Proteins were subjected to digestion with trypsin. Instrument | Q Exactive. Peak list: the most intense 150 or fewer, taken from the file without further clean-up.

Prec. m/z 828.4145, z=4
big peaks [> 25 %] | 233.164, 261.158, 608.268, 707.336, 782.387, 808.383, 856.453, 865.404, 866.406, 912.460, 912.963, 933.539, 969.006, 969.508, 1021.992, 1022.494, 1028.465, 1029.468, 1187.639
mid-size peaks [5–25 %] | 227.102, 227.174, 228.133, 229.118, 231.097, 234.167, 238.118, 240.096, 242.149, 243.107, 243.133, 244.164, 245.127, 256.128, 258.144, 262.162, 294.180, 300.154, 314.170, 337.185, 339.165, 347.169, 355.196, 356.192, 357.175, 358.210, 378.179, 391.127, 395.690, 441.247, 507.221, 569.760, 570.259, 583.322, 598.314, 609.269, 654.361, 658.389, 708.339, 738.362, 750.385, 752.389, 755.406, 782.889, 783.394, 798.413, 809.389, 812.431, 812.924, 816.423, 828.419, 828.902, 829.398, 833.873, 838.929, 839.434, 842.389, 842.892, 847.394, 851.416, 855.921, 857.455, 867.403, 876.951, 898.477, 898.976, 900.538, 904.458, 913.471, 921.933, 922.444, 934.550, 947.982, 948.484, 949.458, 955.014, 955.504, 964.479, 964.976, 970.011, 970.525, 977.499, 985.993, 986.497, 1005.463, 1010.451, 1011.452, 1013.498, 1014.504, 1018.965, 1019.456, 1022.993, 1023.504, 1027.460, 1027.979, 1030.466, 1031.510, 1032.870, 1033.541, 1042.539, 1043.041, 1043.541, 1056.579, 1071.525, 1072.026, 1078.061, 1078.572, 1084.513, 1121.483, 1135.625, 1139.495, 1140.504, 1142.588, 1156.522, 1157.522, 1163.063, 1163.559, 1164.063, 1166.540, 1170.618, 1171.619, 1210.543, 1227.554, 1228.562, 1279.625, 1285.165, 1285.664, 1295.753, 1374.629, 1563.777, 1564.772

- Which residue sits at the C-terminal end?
  That is lysine (K).

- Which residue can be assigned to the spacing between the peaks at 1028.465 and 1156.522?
  Observed difference: 128.057. Matching residue: glutamine (Q). Residue mass: 128.059.

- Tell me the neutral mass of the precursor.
  3309.629 Da, from (m/z − 1.00728) × 4.

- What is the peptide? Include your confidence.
  IFIGNLSQHAGKEEVEALFAQYGTVTEC[Carbamidomethyl]AK
Estimated confidence: 99%

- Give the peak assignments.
  int NL = 228.133, int EV = 229.118, int TE = 231.097, a2 = 233.164, a2 isotope = 234.167, int KE = 258.144, b2 = 261.158, b2 isotope = 262.162, int VEA = 300.154, int EAL = 314.170, int FAQ = 347.169, y3 = 378.179, int TEC[Carbamidomethyl] = 391.127, y7-H2O(2+) = 395.690, y4 = 507.221, y10-H2O(2+) = 569.760, y10-H2O(2+) isotope = 570.259, y5 = 608.268, y5 isotope = 609.269, b6 = 658.389, y6 = 707.336, y6 isotope = 708.339, y7 = 808.383, y7 isotope = 809.389, b15(2+) = 812.431, y8-H2O = 847.394, b8-NH3 = 856.453, b8-NH3 isotope = 857.455, y8 = 865.404, y8 isotope = 866.406, y8 2nd isotope = 867.403, b16(2+) = 876.951, b17(2+) = 912.460, b17(2+) isotope = 912.963, b17(2+) 2nd isotope = 913.471, b18(2+) = 969.006, b18(2+) isotope = 969.508, b18(2+) 2nd isotope = 970.011, y9-H2O = 1010.451, y9-H2O isotope = 1011.452, y9 = 1028.465, y9 isotope = 1029.468, y9 2nd isotope = 1030.466, b19(2+) = 1042.539, b19(2+) isotope = 1043.041, b19(2+) 2nd isotope = 1043.541, b20(2+) = 1078.061, b20(2+) isotope = 1078.572, y10-NH3 = 1139.495, y10-NH3 isotope = 1140.504, y10 = 1156.522, y10 isotope = 1157.522, y11-NH3 = 1210.543, y11 = 1227.554, y11 isotope = 1228.562, y12 = 1374.629

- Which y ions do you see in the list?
  y3, y4, y5, y6, y7, y8, y9, y10, y11 and y12.

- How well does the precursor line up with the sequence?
  The m/z should be 828.4158 in theory, so the error is -1.5 ppm.

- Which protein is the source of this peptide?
  RNA binding motif protein 4.3 (LOC115589474, A0A671XUQ8), residues 4 to 33.